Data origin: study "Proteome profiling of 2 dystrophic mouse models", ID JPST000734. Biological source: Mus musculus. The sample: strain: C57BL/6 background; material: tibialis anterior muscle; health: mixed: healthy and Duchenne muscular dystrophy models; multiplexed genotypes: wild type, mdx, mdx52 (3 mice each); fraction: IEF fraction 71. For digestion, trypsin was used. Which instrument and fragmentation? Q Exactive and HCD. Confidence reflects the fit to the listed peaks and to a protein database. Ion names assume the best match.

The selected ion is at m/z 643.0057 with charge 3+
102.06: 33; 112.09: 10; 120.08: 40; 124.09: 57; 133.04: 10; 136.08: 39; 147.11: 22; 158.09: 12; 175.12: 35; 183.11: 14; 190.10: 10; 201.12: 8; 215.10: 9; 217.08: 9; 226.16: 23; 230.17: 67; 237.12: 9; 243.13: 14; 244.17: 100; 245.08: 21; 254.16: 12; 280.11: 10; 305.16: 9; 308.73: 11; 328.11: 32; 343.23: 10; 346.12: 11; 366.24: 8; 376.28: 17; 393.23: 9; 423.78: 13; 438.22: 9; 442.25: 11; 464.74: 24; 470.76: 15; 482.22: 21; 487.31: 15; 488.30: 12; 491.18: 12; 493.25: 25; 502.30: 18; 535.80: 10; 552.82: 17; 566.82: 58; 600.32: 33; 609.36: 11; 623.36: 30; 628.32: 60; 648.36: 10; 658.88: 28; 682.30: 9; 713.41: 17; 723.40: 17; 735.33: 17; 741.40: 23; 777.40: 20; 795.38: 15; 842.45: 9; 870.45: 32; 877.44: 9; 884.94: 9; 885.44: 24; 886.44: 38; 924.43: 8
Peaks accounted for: 175.12 (y1+ +R), 482.22 (y3+ +C(+57.02)F), 682.30 (y5+ +AE), 795.38 (y6+ +L), 924.43 (y7+ +E), 366.24 (b3++ +(+229.16)-GK(+229.16)S), 502.30 (b5++ +E(+14.02)E), 566.82 (b6++ +E), 623.36 (b7++ +L), 658.88 (b8++ +A), 723.40 (b9++ +E), 158.09 (y1-NH3+), 305.16 (y2-NH3+), 102.06 (imm E), 112.09 (imm R-NH3), 120.08 (imm F), 133.04 (imm C(cam)), 230.17 (cleaved tag)
Ranking:
1) (+229.16)-GK(+229.16)SE(+14.02)EELAEC(+57.02)FR: 45%
2) (+229.16)-GK(+229.16)SEE(+14.02)ELAEC(+57.02)FR: 45%
Same sequence; the site is what is uncertain.
Source protein: Troponin C, skeletal muscle (Tnnc2, P20801)
Protein's organism: Mus musculus